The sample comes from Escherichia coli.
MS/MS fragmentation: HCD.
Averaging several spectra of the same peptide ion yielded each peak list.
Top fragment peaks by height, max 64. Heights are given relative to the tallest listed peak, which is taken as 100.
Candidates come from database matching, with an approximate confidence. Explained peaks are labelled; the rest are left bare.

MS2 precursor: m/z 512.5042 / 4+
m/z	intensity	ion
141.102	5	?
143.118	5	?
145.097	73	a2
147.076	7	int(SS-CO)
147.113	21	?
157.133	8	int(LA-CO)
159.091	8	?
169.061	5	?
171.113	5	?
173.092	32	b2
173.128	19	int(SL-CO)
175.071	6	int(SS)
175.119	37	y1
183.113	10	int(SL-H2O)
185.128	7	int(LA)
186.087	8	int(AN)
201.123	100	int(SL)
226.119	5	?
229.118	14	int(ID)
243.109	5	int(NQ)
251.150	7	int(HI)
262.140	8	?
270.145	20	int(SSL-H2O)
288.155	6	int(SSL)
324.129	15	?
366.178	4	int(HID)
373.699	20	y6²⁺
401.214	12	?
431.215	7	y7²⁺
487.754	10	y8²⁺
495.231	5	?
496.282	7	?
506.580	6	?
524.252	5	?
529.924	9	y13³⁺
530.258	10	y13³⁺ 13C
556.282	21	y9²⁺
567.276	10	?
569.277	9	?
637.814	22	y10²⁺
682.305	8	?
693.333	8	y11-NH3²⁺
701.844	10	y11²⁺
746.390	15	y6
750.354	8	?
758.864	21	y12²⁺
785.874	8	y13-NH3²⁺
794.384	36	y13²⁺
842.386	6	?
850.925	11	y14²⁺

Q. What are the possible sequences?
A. TASSLANQYHIDSEQARR (99%)

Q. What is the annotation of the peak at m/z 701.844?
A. m/z 701.844, ion y11²⁺, the last 11 residues (QYHIDSEQARR), charge 2+.